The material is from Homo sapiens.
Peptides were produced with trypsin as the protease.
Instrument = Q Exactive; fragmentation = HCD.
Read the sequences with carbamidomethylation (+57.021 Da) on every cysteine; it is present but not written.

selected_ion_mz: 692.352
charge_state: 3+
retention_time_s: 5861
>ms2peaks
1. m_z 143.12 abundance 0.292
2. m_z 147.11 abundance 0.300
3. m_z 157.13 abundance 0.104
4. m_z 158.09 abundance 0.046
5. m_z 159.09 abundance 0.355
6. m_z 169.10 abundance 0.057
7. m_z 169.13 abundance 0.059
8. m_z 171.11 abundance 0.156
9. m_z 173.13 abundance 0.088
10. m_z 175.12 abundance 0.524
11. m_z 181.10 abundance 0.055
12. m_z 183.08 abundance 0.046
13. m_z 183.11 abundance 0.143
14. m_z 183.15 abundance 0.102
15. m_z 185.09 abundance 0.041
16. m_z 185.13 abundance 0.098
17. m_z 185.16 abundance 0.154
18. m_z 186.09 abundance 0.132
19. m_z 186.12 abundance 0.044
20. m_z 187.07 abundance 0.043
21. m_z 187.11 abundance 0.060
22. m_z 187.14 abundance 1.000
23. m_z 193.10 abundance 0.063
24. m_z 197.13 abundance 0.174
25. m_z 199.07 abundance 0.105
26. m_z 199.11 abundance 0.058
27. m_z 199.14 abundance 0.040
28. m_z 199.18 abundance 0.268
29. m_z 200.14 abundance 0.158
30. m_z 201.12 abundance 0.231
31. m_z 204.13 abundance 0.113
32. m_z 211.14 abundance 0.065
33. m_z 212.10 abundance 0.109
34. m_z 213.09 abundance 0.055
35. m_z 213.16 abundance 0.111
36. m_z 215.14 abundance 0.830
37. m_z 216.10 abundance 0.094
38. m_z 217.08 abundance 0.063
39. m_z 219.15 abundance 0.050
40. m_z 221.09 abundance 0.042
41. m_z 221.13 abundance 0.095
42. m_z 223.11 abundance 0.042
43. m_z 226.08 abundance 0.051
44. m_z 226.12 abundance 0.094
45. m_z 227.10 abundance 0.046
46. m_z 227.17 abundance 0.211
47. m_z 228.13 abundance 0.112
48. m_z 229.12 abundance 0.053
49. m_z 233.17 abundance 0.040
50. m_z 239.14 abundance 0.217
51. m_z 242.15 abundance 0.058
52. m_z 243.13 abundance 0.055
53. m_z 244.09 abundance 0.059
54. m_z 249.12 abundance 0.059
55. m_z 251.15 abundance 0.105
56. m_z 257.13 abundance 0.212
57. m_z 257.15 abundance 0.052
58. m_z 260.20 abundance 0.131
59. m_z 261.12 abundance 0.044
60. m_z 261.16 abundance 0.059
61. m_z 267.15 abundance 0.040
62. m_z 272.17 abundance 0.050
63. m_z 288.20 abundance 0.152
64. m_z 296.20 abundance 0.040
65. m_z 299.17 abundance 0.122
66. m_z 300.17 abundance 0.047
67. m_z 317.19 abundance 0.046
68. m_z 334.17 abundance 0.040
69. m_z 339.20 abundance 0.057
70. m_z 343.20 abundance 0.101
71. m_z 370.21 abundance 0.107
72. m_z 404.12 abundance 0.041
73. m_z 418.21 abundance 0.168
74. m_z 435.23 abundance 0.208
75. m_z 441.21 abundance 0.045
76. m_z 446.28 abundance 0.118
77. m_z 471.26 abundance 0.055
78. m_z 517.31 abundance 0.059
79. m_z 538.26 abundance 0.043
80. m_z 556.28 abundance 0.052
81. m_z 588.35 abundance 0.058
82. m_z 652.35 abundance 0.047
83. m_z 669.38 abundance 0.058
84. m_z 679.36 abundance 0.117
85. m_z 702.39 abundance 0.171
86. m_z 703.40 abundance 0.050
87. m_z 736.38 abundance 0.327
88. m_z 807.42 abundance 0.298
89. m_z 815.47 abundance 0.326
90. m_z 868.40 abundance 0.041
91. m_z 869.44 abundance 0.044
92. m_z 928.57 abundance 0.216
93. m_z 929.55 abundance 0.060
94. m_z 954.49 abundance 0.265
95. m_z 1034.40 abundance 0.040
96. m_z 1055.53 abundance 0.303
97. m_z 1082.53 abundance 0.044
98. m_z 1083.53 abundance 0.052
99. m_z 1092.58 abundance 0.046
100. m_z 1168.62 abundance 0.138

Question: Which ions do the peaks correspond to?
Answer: y1 +K = 147.11, y2 +L = 260.20, y3 +W = 446.28, y4 +A = 517.31, y5 +A = 588.35, y6 +N = 702.39, y7 +L = 815.47, b2 +TI = 215.14, b3 +Q = 343.20, b4 +Q = 471.26, b8 = 1034.40, b2-H2O = 197.13, a2 = 187.14, internal NAA = 257.13, internal LNA = 299.17, internal IQQ = 370.21, internal CEN = 404.12, imm W = 159.09

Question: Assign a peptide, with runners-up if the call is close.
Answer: TIQQCCENILLNAAWLK, 99%

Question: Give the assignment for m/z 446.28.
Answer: The ion observed at m/z 446.28 is y3. It represents the last 3 residues (WLK), charge 1+.